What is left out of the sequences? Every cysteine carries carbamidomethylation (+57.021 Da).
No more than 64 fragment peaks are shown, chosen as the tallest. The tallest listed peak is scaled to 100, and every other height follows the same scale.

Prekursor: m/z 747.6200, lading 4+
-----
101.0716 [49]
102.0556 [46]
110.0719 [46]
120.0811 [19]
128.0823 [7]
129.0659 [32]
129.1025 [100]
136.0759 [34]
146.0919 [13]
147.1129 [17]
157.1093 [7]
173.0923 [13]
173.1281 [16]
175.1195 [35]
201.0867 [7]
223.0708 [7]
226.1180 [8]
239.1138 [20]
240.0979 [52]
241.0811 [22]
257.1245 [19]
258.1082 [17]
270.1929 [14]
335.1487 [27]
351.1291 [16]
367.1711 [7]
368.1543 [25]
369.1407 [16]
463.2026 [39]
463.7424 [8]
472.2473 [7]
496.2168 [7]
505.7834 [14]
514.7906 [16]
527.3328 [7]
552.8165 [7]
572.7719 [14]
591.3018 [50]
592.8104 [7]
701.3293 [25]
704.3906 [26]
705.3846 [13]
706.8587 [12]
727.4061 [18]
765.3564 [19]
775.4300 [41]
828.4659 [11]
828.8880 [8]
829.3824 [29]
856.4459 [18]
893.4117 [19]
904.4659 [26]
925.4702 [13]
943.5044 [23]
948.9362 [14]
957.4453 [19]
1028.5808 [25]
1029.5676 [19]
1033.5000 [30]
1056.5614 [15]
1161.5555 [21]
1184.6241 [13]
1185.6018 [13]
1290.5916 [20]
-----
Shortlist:
1. RLKEAEESLQQQQQEQEEALKQCR picked at isotope +1 (55%)
2. RLKEAEESLQQQ[Deamidated]QQEQEEALKQCR (10%)
3. RLKEAEESLQQQQ[Deamidated]QEQEEALKQCR (10%)
4. RLKEAEESLQQQQQ[Deamidated]EQEEALKQCR (10%)
Precursor neutral mass: 2986.451 Da (M+1 peak)
Identified fragments for the first candidate:
-----
101.0716 [49] (immonium Q)
102.0556 [46] (immonium E)
110.0719 [46] (?)
120.0811 [19] (?)
128.0823 [7] (?)
129.0659 [32] (?)
129.1025 [100] (?)
136.0759 [34] (?)
146.0919 [13] (?)
147.1129 [17] (?)
157.1093 [7] (y(1)-H2O)
173.0923 [13] (int(EA-CO))
173.1281 [16] (?)
175.1195 [35] (y(1))
201.0867 [7] (int(EA))
223.0708 [7] (?)
226.1180 [8] (?)
239.1138 [20] (?)
240.0979 [52] (int(QE-H2O))
241.0811 [22] (?)
257.1245 [19] (int(QQ))
258.1082 [17] (int(QE))
270.1929 [14] (b(2))
335.1487 [27] (y(2))
351.1291 [16] (?)
367.1711 [7] (?)
368.1543 [25] (?)
369.1407 [16] (?)
463.2026 [39] (y(3))
463.7424 [8] (?)
472.2473 [7] (b(8)^2)
496.2168 [7] (?)
505.7834 [14] (?)
514.7906 [16] (?)
527.3328 [7] (b(4))
552.8165 [7] (?)
572.7719 [14] (y(9)-NH3^2)
591.3018 [50] (y(4))
592.8104 [7] (b(10)^2)
701.3293 [25] (y(11)-NH3^2)
704.3906 [26] (y(5))
705.3846 [13] (?)
706.8587 [12] (?)
727.4061 [18] (b(6))
765.3564 [19] (y(12)-NH3^2)
775.4300 [41] (y(6))
828.4659 [11] (?)
828.8880 [8] (y(13)-H2O^2)
829.3824 [29] (y(13)-NH3^2)
856.4459 [18] (b(7))
893.4117 [19] (y(14)-NH3^2)
904.4659 [26] (y(7))
925.4702 [13] (b(8)-H2O)
943.5044 [23] (?)
948.9362 [14] (?)
957.4453 [19] (y(15)-NH3^2)
1028.5808 [25] (?)
1029.5676 [19] (?)
1033.5000 [30] (y(8))
1056.5614 [15] (b(9))
1161.5555 [21] (y(9))
1184.6241 [13] (b(10))
1185.6018 [13] (?)
1290.5916 [20] (y(10))
-----

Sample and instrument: Origin (species): Homo sapiens. Sample conditions: material: peripheral blood mononuclear cells; treatment: inflammatory stimulation; extract: cytoplasmic protein fraction; method: Q Exactive, shotgun LC-MS/MS. The protease here was trypsin. These are HCD spectra.